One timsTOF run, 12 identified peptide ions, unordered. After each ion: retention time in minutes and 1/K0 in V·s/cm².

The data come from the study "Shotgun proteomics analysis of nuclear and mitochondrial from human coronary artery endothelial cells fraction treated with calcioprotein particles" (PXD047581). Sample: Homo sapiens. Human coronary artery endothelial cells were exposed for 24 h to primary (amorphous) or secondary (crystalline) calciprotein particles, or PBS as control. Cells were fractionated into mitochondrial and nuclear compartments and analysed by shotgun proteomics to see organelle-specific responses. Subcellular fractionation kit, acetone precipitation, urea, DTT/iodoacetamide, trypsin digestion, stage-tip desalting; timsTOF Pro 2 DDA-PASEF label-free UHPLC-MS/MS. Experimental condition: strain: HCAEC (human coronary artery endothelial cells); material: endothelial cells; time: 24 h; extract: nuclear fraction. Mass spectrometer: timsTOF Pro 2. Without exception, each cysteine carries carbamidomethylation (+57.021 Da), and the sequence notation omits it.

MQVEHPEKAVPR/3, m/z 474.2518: 9.5 min, 1/K0 0.825
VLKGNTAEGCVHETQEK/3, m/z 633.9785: 7.9 min, 1/K0 0.936
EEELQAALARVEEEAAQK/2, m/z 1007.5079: 39.3 min, 1/K0 1.219
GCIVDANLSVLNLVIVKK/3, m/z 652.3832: 47.3 min, 1/K0 0.913
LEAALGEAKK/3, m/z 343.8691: 9.1 min, 1/K0 0.708
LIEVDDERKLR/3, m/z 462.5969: 13.3 min, 1/K0 0.771
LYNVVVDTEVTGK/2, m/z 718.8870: 28.1 min, 1/K0 0.986
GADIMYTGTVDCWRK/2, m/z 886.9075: 26.1 min, 1/K0 1.123
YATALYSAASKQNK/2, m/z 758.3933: 11.5 min, 1/K0 1.076
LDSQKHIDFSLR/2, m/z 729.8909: 18.1 min, 1/K0 1.060
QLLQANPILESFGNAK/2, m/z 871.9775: 43.5 min, 1/K0 1.120
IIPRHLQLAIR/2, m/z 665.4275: 20.5 min, 1/K0 0.997